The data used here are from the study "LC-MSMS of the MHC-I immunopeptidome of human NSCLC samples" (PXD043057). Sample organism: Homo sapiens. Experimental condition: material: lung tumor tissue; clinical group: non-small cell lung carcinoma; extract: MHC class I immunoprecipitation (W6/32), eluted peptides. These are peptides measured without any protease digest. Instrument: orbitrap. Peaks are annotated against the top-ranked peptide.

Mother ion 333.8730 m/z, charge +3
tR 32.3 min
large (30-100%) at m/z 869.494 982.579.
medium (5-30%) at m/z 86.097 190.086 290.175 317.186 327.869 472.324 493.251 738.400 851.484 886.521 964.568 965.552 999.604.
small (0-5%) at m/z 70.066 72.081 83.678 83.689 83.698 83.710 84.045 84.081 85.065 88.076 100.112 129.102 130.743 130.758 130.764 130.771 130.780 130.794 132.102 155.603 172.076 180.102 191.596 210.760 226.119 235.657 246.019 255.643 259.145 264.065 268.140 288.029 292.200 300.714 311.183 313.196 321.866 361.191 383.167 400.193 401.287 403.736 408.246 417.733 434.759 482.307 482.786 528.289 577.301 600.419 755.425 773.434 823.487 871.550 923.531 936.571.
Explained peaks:
84.045 → Imm-Q-NH3
84.081 → Imm-K-NH3
86.097 → Imm-L/I
132.102 → y(1)
191.596 → b(3)-H2O(2+)
255.643 → b(4)-H2O(2+)
268.140 → b(2)-NH3
292.200 → y(5)-NH3(2+)
300.714 → y(5)(2+)
327.869 → parent-H2O(3+)
383.167 → b(3)-NH3
400.193 → b(3)
401.287 → y(3)
434.759 → b(7)(2+)
472.324 → y(4)
528.289 → b(4)
600.419 → y(5)
738.400 → b(6)-NH3
755.425 → b(6)
851.484 → b(7)-NH3
871.550 → y(7)
999.604 → parent
Proposed peptides:
  QRDKARLL (firm, 99%)
Mods: none
Calculated mass: 998.5985 Da
Cleavages seen: 6 of 7
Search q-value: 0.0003
Protein match: Endoplasmic reticulum membrane sensor NFE2L1 (NFE2L1, Q14494)
Observed mass: 998.597 Da
Order taken from the database: R2-D3